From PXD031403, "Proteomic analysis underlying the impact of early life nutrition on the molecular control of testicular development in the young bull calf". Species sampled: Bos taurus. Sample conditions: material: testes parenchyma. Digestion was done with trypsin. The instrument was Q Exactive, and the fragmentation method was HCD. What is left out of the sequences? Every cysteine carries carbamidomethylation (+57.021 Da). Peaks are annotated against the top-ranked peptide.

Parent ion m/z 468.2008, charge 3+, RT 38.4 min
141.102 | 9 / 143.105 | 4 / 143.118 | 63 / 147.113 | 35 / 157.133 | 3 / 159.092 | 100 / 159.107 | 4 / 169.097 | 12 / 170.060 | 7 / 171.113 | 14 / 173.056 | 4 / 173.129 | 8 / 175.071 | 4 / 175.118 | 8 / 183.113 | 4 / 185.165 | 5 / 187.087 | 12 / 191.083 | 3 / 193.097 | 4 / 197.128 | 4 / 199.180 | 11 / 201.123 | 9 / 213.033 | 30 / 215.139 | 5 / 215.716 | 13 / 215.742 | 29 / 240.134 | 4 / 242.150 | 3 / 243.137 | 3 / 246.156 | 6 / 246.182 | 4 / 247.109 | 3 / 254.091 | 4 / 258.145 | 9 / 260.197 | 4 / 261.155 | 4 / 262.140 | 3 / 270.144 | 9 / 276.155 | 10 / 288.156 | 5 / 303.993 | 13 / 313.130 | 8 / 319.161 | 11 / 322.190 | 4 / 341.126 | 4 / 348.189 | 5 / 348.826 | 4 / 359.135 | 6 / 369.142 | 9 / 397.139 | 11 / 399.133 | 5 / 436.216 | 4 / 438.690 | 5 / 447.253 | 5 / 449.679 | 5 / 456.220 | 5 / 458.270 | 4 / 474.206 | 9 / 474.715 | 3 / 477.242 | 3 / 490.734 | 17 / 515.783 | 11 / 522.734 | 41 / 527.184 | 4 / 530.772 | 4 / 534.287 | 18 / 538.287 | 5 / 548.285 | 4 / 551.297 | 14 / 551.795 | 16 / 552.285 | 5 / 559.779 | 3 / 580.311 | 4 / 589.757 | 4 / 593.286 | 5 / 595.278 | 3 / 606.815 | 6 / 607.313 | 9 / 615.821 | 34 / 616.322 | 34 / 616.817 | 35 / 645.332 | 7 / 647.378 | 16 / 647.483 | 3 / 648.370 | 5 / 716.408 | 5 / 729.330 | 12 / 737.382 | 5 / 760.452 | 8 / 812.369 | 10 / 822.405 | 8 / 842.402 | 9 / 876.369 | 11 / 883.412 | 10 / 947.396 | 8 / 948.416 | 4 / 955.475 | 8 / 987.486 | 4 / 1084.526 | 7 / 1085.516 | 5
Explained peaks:
147.113	y1 +K
262.140	y2 +D
319.161	y3 +G
456.220	y4 +H
729.330	y6 +CI
876.369	y7 +M(ox)
438.690	y7^2+
474.206	y8^2+ +A
522.734	y9^2+ +P
348.826	y9^3+
173.056	b2 +DG
359.135	b3 +W
551.297	y5-18
812.369	y7-64
883.412	y8-64
490.734	y9-64^2+
341.126	b3-18
159.092	imm W
Sequences that fit:
1. DGWPAM(ox)CIHGDK	confident
Modifications: oxidation on M6
Monoisotopic mass: 1401.5806 Da
Share of listed intensity explained: 30%
Cleavages seen: 9 of 11
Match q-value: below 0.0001
Protein match: RNA helicase (DDX17, A0A3Q1LQN7)
Protein's organism: Bos taurus